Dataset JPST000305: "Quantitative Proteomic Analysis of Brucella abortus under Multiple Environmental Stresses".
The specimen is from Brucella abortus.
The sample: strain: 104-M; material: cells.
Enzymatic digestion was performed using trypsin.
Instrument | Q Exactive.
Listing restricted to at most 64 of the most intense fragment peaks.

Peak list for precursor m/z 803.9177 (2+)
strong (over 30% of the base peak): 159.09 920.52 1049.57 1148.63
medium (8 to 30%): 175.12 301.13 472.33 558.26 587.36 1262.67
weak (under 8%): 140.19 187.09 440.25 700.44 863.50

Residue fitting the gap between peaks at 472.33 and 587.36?
gap=115.03; residue=aspartate (D); residue mass=115.03

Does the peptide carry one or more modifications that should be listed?
No reportable modification.

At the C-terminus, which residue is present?
Arginine, symbol R.

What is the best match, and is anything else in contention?
SAWNVEGYLDILAR
Posterior probability: 99%

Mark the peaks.
- y9, 1049.57
- y8, 920.52
- imm W, 159.09
- y10, 1148.63
- y11, 1262.67
- internal WN, 301.13
- y4, 472.33
- b5, 558.26
- y1, 175.12
- y5, 587.36
- y6, 700.44
- y7, 863.50

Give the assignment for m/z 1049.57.
m/z 1049.57 is labelled y9, which refers to the last 9 residues (EGYLDILAR), charge 1+.

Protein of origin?
L-erythrulose-1-phosphate isomerase (eryH, P0C119), residues 235 to 248.